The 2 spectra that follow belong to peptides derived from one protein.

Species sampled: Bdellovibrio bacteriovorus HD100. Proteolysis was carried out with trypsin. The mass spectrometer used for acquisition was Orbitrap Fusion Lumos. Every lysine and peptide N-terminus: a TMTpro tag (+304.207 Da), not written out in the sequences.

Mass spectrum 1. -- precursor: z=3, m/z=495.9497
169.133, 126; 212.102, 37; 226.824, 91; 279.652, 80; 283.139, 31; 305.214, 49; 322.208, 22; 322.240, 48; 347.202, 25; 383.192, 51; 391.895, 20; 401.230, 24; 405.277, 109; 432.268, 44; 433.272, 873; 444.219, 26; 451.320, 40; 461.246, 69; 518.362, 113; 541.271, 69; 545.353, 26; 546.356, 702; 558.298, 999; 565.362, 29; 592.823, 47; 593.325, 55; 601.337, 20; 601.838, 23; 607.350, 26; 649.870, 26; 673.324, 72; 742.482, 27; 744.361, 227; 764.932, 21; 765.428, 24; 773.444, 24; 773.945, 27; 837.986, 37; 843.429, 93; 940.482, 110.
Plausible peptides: {"QIPVADPNATR": "99%"}
Explained peaks: {"y3": 347.202, "y4": 461.246, "y5": 558.298, "y5++": 279.652, "y6": 673.324, "y7": 744.361, "y8": 843.429, "y9": 940.482, "b1": 433.272, "b2": 546.356, "b4": 742.482, "y4-NH3": 444.219, "y5-NH3": 541.271, "a1": 405.277, "a2": 518.362, "internal PN": 212.102, "internal PNA": 283.139, "internal PVAD": 383.192, "cleaved tag": 305.214}

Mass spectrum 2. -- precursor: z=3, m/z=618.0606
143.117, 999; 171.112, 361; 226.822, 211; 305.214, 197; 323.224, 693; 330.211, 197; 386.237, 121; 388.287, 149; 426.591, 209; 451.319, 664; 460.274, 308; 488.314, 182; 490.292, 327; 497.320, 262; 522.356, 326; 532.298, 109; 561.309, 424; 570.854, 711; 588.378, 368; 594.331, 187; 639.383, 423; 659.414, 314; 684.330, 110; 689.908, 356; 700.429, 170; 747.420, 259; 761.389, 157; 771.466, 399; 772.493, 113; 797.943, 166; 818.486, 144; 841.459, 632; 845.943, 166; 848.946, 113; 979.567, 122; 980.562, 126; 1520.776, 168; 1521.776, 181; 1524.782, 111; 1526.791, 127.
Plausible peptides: {"ANPIAPVIIHAK": "99%"}
Explained peaks: {"y1": 451.319, "y2": 522.356, "y3": 659.414, "y3++": 330.211, "y4": 772.493, "b2": 490.292, "b4": 700.429, "b5": 771.466, "cleaved tag": 305.214}

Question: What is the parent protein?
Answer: Transketolase-like pyrimidine-binding domain-containing protein (Bd3475, Q6MHR5).

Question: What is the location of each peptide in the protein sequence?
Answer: QIPVADPNATR (32-42), ANPIAPVIIHAK (270-281).

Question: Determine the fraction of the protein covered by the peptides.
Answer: Of 677 residues, they cover 23 (3%).